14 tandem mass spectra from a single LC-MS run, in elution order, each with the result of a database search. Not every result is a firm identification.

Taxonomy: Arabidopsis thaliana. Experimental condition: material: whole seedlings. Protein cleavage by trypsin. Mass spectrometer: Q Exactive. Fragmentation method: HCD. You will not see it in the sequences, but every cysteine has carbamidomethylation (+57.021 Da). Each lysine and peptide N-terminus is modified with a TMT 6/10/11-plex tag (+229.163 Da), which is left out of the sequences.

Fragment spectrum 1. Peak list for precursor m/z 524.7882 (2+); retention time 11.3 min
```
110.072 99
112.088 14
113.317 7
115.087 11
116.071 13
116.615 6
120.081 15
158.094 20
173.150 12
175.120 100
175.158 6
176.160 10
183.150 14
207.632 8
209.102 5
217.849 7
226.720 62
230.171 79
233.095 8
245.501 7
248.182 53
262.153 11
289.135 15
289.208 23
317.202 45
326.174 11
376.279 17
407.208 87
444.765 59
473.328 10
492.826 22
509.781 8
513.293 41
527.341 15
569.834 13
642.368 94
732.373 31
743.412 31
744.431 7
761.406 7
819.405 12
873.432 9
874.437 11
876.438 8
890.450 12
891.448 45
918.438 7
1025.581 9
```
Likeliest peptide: SPIDTMR [0.90]
Mods: only the fixed ones
Formula: C41[13C]4H78N11[15N]O14S
Calculated mass: 1047.5586 Da
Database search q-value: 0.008
Annotated peaks:
ion	m/z
immonium R-NH3	112.088
y1-NH3	158.094
y1	175.120
intact tag	230.171
y2-NH3	289.135
a1	289.208
b1	317.202
int. PID	326.174
y3	407.208
b3	527.341
b4	642.368
y6	732.373
b5	743.412

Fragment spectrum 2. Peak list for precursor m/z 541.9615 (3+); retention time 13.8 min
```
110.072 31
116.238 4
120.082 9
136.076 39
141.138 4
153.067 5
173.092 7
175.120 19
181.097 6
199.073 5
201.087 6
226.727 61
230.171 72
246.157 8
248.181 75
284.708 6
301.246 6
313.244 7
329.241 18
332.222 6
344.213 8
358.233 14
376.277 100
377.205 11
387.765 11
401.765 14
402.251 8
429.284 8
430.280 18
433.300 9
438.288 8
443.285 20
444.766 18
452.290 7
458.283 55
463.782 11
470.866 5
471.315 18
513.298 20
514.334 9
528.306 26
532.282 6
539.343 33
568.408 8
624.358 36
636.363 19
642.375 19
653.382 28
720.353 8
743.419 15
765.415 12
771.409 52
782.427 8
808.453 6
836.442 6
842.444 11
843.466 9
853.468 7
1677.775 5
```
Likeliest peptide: VEPSEAENYK [0.95]
Mods: only the fixed ones
Formula: C66[13C]8H116N14[15N]2O24
Calculated mass: 1622.8557 Da
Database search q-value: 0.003
Annotated peaks:
ion	m/z
immonium Y	136.076
int. EA-CO	173.092
int. EA	201.087
intact tag	230.171
a1	301.246
b1	329.241
y1	376.277
a2	430.280
b2	458.283
y2	539.343
b4-H2O	624.358
y3-NH3	636.363
b4	642.375
y3	653.382
a5	743.419
y4-NH3	765.415
b5	771.409
y4	782.427
y5-NH3	836.442
b6	842.444
y5	853.468

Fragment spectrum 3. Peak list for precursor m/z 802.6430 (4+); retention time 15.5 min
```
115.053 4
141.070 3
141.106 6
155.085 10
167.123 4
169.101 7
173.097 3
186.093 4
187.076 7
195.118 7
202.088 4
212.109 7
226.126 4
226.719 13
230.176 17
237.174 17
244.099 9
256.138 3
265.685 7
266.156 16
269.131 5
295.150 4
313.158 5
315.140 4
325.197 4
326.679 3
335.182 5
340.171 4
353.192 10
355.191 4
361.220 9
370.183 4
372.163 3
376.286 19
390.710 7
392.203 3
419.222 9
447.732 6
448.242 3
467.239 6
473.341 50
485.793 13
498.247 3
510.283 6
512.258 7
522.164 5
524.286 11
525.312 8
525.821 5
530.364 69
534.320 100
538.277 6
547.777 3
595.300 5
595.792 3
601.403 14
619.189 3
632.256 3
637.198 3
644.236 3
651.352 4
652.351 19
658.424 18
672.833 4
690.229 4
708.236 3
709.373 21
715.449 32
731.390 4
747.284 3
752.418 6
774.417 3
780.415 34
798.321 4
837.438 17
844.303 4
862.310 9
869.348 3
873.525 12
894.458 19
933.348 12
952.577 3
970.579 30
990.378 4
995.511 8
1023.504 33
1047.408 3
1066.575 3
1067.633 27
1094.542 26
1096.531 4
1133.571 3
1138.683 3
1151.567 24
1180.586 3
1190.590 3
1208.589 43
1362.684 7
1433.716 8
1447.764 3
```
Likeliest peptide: MYQGAGGEAGGPGASGM[Oxidation]DDDAPPASGGAGPK [0.99]
Mods: oxidation on M17
Formula: C127[13C]8H209N35[15N]2O49S2
Calculated mass: 3206.4650 Da
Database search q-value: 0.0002
Annotated peaks:
ion	m/z
int. GG	115.053
int. AP-CO	141.106
int. GP	155.085
int. PP-CO	167.123
int. AP	169.101
int. QG	186.093
int. GE	187.076
int. PP	195.118
int. SGG	202.088
int. GGP	212.109
int. PGA	226.126
intact tag	230.176
y2^2+	237.174
int. GGE	244.099
int. PAS	256.138
y3^2+	265.685
int. APP	266.156
int. GGPG	269.131
int. PGAS	313.158
int. AGGE	315.140
int. PPAS	353.192
b1	361.220
int. PGASG	370.183
y1	376.286
int. PPASGG	467.239
y2	473.341
y9^2+	485.793
b2	524.286
y10-H2O^2+	525.312
y10-H2O^2+ isotope	525.821
y3	530.364
y10^2+	534.320
y4	601.403
b3	652.351
y5	658.424
b4	709.373
y6	715.449
a5	752.418
b5	780.415
b6	837.438
y8	873.525
b7	894.458
y9	970.579
a8	995.511
b8	1023.504
y10	1067.633
b9	1094.542
b10	1151.567
a11	1180.586
b11	1208.589
b14	1433.716

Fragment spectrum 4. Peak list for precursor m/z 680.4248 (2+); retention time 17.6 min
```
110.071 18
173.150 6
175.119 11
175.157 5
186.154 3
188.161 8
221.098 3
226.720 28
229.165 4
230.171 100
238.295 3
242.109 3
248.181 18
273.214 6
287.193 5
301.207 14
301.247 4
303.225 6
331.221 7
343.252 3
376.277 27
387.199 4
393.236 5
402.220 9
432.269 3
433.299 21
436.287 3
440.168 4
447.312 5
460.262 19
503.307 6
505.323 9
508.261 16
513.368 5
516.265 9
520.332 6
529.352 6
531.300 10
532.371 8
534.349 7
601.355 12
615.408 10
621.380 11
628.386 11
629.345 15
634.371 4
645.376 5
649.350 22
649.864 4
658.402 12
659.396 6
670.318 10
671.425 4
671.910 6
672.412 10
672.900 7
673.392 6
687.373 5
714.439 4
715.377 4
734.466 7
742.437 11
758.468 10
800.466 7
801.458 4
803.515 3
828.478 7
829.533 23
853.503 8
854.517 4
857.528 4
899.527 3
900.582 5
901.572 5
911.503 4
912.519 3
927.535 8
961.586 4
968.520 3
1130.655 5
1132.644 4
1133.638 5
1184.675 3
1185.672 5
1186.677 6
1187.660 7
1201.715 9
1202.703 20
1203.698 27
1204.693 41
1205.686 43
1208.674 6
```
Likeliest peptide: TEAPSLVGK [0.99]
Mods: only the fixed ones
Formula: C55[13C]8H108N12[15N]2O18
Calculated mass: 1358.8175 Da
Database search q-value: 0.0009
Annotated peaks:
ion	m/z
intact tag	230.171
a1	303.225
b1	331.221
y1	376.277
a2	432.269
y2	433.299
b2	460.262
a3	503.307
b3	531.300
y3	532.371
precursor-H2O^2+	671.425
precursor-NH3^2+	671.910
b5	715.377
a6	800.466
a6 isotope	801.458
b6	828.478
y6	829.533
y7	900.582
y7 isotope	901.572
b7	927.535

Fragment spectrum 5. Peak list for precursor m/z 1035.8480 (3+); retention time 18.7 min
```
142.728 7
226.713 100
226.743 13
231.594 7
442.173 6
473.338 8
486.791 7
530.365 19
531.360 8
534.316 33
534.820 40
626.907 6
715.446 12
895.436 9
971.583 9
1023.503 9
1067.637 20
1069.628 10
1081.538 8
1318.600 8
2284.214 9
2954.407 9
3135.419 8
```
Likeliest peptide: MYQGGEAGGPAAGGM[Oxidation]DEDVPPSAGGAGPK [0.60]
Annotated peaks:
ion	m/z
y2	473.338
y3	530.365
y3 isotope	531.360
y10^2+	534.316
y10^2+ isotope	534.820
y6	715.446
b6	895.436
b8	1023.503
y10	1067.637

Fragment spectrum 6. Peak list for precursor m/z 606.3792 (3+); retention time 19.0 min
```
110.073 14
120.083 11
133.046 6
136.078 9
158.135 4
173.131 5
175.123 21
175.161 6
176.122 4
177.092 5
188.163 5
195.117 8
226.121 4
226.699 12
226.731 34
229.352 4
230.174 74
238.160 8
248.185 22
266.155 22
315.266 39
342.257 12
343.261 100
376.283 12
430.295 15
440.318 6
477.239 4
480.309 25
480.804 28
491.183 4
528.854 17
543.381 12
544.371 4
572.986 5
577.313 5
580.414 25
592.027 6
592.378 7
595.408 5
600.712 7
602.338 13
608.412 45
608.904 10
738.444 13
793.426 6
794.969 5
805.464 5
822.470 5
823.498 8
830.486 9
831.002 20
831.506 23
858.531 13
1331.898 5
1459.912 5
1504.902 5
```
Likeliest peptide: ISIVTDKPQTTR [0.90]
Mods: only the fixed ones
Formula: C74[13C]8H143N19[15N]2O24
Calculated mass: 1816.0824 Da
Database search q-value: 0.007
Annotated peaks:
ion	m/z
y1	175.123
intact tag	230.174
a1	315.266
b1	343.261
b2	430.295
y6^2+	480.309
y6^2+ isotope	480.804
b3	543.381
y5	602.338
b6	858.531

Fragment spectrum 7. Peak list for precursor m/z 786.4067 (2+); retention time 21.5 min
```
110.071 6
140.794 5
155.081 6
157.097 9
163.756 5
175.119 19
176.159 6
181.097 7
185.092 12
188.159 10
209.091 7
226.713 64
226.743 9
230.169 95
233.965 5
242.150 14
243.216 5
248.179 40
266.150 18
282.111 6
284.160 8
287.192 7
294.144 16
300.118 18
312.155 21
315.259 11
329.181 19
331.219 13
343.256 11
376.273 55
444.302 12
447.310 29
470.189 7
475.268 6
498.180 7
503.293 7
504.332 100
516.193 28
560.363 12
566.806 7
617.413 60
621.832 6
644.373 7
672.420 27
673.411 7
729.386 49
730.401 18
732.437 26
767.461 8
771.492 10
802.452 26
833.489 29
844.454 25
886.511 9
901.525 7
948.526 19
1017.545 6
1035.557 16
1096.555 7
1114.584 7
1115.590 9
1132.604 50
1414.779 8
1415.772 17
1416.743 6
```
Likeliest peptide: no reliable match

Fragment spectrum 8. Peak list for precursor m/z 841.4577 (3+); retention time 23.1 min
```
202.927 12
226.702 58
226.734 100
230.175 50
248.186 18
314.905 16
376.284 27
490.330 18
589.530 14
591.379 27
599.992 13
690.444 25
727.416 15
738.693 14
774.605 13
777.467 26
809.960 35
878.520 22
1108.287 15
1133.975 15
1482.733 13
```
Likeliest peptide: NNPTADASAQQAFVTSVTNK [0.90]
Mods: only the fixed ones
Formula: C102[13C]8H178N28[15N]2O37
Calculated mass: 2521.3178 Da
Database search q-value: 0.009
Annotated peaks:
ion	m/z
intact tag	230.175
y1	376.284
y2	490.330
y3	591.379
y4	690.444
b5	727.416
y5	777.467
y6	878.520

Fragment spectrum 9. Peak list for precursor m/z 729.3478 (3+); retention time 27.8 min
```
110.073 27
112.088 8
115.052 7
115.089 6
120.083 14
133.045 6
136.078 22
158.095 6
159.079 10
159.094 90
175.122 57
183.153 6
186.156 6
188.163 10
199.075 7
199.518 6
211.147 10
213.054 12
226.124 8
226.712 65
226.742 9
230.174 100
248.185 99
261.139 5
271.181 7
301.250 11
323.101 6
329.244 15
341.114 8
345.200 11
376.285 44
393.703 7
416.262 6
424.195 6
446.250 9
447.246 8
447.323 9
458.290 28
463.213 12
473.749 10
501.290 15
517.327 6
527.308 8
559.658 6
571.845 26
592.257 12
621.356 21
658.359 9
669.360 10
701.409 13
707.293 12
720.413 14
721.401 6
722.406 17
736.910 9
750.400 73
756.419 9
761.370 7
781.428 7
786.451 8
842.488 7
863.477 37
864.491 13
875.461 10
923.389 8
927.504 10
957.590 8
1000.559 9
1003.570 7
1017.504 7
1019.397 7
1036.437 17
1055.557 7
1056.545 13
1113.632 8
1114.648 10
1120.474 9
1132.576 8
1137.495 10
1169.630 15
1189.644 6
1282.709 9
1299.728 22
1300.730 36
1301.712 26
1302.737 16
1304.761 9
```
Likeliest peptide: VEYELWTNTNDECGAR [0.99]
Mods: only the fixed ones
Formula: C90[13C]4H141N24[15N]O33S
Calculated mass: 2184.9949 Da
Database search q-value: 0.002
Annotated peaks:
ion	m/z
immonium R-NH3	112.088
immonium C(cam)	133.045
immonium Y	136.078
y1-NH3	158.095
immonium W	159.094
y1	175.122
intact tag	230.174
a1	301.250
b1	329.244
b2	458.290
y4	463.213
y5	592.257
b3	621.356
y6	707.293
a4	722.406
b4	750.400
b5	863.477
b5 isotope	864.491
y9-NH3	1019.397
y9	1036.437
y10-NH3	1120.474
y10	1137.495

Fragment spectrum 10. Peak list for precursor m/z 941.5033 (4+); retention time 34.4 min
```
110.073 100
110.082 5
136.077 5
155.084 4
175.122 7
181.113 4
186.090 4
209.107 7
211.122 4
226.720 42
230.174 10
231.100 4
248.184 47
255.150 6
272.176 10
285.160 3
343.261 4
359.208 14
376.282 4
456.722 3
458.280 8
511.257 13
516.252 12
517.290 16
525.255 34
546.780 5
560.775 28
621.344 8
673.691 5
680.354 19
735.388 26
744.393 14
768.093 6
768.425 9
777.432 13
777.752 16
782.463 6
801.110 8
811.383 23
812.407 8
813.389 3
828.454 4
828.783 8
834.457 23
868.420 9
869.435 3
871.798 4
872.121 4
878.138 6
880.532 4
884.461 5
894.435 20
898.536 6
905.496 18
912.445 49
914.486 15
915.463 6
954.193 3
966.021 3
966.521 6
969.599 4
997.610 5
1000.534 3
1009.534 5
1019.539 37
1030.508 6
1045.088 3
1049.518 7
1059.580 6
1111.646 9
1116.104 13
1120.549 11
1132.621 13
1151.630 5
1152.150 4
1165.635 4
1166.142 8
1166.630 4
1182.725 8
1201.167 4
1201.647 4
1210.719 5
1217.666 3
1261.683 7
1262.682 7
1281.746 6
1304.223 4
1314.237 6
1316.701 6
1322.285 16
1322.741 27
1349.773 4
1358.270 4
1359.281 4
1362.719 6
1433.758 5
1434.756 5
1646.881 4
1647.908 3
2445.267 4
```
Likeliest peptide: no reliable match

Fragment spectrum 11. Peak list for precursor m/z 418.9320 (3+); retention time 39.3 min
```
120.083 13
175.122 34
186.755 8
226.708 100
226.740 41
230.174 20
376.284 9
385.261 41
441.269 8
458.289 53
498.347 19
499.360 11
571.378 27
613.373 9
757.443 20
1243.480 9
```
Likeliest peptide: LDLADLPIR [0.99]
Mods: only the fixed ones
Formula: C54[13C]4H100N13[15N]O16
Calculated mass: 1253.7546 Da
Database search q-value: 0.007
Annotated peaks:
ion	m/z
y1	175.122
intact tag	230.174
y3	385.261
b2	458.289
y4	498.347
b3	571.378
y5	613.373
b5	757.443

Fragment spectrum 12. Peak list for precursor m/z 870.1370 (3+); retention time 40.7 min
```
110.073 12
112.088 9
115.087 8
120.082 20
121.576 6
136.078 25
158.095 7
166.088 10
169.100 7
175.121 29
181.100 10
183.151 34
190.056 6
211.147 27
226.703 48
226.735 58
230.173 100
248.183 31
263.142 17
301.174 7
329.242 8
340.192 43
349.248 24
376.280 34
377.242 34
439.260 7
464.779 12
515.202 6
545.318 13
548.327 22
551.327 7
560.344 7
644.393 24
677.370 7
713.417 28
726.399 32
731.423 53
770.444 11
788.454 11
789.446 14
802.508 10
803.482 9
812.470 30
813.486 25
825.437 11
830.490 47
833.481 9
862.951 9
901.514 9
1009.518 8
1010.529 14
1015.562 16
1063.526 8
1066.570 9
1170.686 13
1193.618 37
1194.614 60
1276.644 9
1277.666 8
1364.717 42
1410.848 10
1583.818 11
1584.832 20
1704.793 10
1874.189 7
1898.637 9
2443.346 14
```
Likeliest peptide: VESVSVPLEVM[Oxidation]PSGQFEPLYR [0.99]
Mods: oxidation on M11
Formula: C115[13C]4H187N26[15N]O36S
Calculated mass: 2607.3457 Da
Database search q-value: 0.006
Annotated peaks:
ion	m/z
immonium R-NH3	112.088
immonium F	120.082
immonium Y	136.078
y1-NH3	158.095
y1	175.121
intact tag	230.173
b1	329.242
int. PLE	340.192
int. VPLE	439.260
b3	545.318
y4	548.327
b4	644.393
y5	677.370
b5-H2O	713.417
b5	731.423
a6	802.508
b6-H2O	812.470
b6-H2O isotope	813.486
b6	830.490
y8	1009.518
y10	1193.618
y11-CH4SO	1276.644
y11-CH4SO isotope	1277.666

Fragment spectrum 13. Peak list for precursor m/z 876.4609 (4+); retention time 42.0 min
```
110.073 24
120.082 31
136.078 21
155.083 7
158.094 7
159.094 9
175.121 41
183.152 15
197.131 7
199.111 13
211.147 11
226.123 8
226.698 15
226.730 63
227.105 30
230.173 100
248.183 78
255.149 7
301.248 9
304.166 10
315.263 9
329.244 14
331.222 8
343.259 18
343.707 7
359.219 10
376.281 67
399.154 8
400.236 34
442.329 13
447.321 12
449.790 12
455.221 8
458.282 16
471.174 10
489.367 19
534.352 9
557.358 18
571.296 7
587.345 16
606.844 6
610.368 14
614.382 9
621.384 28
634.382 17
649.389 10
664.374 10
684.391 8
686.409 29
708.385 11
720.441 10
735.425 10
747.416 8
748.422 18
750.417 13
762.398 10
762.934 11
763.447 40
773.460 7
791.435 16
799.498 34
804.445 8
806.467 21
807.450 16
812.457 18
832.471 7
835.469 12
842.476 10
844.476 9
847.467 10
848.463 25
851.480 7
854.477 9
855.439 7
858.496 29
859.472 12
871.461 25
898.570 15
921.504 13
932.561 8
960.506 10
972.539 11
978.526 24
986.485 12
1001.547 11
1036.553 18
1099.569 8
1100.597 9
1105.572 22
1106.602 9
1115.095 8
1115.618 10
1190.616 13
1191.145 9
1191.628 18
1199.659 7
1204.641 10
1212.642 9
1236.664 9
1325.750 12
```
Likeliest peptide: AGASAVLVADNVDEPLITMDTPEEDVSSAK [0.90]
Mods: only the fixed ones
Formula: C144[13C]8H250N34[15N]2O55S
Calculated mass: 3501.7802 Da
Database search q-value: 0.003
Annotated peaks:
ion	m/z
intact tag	230.173
y1	376.281
y2	447.321
y3	534.352
b5	587.345
y4	621.384
b6	686.409
y5	720.441
b7	799.498
y6	835.469
b8	898.570
y9	1190.616
y9 isotope	1191.628

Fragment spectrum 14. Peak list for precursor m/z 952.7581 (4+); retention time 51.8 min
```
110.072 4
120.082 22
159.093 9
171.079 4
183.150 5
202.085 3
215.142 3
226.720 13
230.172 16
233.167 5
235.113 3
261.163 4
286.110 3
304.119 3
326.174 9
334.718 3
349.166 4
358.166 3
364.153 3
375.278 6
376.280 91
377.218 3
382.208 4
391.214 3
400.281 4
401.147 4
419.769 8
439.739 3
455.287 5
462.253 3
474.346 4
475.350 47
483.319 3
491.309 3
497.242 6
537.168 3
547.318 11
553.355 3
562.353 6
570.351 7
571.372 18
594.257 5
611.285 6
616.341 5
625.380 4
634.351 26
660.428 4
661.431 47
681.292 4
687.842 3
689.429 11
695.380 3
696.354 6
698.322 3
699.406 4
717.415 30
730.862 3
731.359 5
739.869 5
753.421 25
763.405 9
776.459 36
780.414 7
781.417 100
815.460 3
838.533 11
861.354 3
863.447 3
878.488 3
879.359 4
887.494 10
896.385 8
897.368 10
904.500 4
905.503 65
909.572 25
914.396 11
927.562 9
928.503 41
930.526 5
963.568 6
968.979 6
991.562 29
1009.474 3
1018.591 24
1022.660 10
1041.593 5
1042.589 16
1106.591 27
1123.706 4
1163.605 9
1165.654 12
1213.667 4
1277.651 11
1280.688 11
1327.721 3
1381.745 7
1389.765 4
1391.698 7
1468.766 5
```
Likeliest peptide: VLEPLGAITSGSQFLEPDGMFPNHIPNPEDK [0.90]
Mods: only the fixed ones
Formula: C166[13C]8H269N39[15N]2O52S
Calculated mass: 3806.9595 Da
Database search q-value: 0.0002
Annotated peaks:
ion	m/z
immonium H	110.072
immonium F	120.082
intact tag	230.172
int. PNH	349.166
y1	376.280
int. PDGM	401.147
int. PNHI	462.253
y2	491.309
b3-H2O	553.355
b3	571.372
y10^2+	695.380
y4-H2O	699.406
y4	717.415
b6	838.533
b7	909.572
y6	928.503
y15^2+	968.979
b8	1022.660
y7	1041.593
b9	1123.706
y10	1389.765